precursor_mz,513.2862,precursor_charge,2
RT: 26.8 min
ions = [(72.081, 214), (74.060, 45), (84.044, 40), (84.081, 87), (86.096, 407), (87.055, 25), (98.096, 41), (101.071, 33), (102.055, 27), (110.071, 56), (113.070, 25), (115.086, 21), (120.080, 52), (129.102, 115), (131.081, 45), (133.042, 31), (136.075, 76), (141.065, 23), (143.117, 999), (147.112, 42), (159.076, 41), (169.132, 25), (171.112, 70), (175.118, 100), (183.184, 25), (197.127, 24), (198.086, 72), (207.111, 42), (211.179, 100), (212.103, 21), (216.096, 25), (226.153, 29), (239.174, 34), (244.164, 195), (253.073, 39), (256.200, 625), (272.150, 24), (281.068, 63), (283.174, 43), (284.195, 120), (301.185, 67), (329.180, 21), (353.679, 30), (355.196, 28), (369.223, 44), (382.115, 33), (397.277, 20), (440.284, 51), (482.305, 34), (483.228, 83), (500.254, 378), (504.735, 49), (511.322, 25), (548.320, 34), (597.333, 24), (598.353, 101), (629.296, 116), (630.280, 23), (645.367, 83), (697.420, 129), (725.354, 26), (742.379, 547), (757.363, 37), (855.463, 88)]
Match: [+57.0215]-LILEPNNR - fairly high
Precursor error: -8.5 ppm; Bonds covered: 5 of 7; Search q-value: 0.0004
Identified fragments:
m/z 84.044: imm. E-H2O
m/z 86.096: imm. L/I
m/z 87.055: imm. N
m/z 102.055: imm. E
m/z 143.117: a1
m/z 171.112: b1
m/z 175.118: y1
m/z 212.103: PN internal
m/z 256.200: a2
m/z 284.195: b2
m/z 397.277: b3
m/z 483.228: y4-NH3
m/z 500.254: y4
m/z 629.296: y5
m/z 725.354: y6-NH3
m/z 742.379: y6
m/z 855.463: y7

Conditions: The proteins were cleaved with trypsin. The measurements used Q Exactive as the mass spectrometer and HCD for fragmentation.